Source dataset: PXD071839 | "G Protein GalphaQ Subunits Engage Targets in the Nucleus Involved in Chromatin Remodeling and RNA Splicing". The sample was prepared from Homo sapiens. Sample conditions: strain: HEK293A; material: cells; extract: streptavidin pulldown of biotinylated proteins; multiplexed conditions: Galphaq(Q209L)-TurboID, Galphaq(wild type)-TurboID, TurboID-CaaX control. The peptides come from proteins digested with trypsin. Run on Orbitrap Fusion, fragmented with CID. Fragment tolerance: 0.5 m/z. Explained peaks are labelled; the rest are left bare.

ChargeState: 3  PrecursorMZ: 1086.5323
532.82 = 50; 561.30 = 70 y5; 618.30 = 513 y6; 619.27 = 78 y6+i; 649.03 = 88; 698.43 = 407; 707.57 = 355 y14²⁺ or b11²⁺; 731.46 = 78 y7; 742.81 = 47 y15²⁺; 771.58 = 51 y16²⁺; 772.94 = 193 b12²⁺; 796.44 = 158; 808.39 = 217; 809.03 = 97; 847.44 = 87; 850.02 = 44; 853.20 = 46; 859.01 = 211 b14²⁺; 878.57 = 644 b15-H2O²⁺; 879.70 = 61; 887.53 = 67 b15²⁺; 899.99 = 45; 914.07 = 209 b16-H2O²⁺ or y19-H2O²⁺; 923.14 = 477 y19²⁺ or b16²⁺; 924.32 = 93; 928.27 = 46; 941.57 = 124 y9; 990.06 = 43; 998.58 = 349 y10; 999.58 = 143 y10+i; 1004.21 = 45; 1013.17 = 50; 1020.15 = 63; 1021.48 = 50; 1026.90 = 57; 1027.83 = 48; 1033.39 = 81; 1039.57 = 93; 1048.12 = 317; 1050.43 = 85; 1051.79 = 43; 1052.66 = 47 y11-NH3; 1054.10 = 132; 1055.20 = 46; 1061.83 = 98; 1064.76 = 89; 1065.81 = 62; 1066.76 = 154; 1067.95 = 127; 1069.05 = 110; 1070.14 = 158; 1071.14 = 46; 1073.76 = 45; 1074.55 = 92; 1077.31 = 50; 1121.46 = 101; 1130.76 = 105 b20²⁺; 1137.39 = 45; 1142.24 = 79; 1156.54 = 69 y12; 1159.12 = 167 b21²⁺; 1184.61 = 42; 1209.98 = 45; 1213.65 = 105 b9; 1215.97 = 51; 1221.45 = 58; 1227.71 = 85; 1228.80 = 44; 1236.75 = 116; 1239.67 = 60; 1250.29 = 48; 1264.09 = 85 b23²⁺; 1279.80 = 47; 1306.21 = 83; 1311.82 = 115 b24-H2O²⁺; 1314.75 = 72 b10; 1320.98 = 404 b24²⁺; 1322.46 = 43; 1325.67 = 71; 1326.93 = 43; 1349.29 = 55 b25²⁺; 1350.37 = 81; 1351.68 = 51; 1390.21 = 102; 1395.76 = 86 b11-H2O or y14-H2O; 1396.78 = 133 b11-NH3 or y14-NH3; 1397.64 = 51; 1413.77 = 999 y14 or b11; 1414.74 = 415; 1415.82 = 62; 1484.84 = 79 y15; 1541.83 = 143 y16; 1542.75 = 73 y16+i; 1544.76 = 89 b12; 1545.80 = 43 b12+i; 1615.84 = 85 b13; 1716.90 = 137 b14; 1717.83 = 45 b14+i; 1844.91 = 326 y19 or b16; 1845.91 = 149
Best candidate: [TMTpro]-QTSATSTTMTVMATGAPC[Carbamidomethyl]SAGPLLGPSMAR [90%]
Modifications: a TMTpro tag on the N-terminus and carbamidomethylation on C18 | Formula: C128[13C]7H230N36[15N]2O46S4 | Mass error: -4.1 ppm | Explained intensity: 56% | Cleavages seen: 12 of 29 | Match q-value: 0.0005 | Protein: Host cell factor 1 (HCFC1, P51610) | Protein positions: 1170-1199 | Precursor neutral mass: 3256.575 Da | Order not shown by the fragments: Q1-M9, V11-M12, A16-C18, S19-A20, P22-L23, P26-R30